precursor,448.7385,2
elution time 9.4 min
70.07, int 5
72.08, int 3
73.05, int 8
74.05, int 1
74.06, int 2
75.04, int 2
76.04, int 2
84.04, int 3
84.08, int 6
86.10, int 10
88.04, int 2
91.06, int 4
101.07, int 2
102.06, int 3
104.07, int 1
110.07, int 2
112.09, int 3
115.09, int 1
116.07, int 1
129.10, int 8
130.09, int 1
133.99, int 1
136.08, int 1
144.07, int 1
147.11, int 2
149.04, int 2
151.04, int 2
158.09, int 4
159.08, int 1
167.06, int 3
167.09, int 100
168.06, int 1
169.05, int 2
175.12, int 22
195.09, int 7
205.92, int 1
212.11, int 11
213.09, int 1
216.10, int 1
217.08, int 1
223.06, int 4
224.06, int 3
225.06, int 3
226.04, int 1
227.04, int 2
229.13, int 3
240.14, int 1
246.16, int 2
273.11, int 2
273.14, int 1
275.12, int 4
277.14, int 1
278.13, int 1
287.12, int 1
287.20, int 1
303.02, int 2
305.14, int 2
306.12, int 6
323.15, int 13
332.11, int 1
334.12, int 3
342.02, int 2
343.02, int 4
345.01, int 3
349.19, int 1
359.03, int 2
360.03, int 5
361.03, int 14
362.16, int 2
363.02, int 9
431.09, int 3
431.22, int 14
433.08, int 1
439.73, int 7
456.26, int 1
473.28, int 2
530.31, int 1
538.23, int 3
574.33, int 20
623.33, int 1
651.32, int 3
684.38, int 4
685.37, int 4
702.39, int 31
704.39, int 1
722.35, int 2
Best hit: H(cam)QTNLAR (more likely than not, 80%); alternatively (cam)-HQTNLAR (less likely, 10%)
The peaks do not settle the modification site.
Labelled peaks under the best match:
  74.06 T immonium
  84.04 Q-NH3 immonium
  86.10 L/I immonium
  101.07 Q immonium
  110.07 H immonium
  112.09 R-NH3 immonium
  158.09 y1-NH3
  167.09 a1
  175.12 y1
  216.10 int. TN
  229.13 y2-NH3
  246.16 y2
  305.14 b2-H2O
  306.12 b2-NH3
  323.15 b2
  439.73 parent-H2O^2
  456.26 y4-NH3
  473.28 y4
  538.23 b4
  574.33 y5
  623.33 a5
  651.32 b5
  684.38 y6-H2O
  685.37 y6-NH3
  702.39 y6
  722.35 b6

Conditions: Derived from Homo sapiens. The sample: treatment: bait: biotinylated LINC00955 RNA probe. Digest: trypsin. MS instrument: Q Exactive HF | fragmentation: HCD.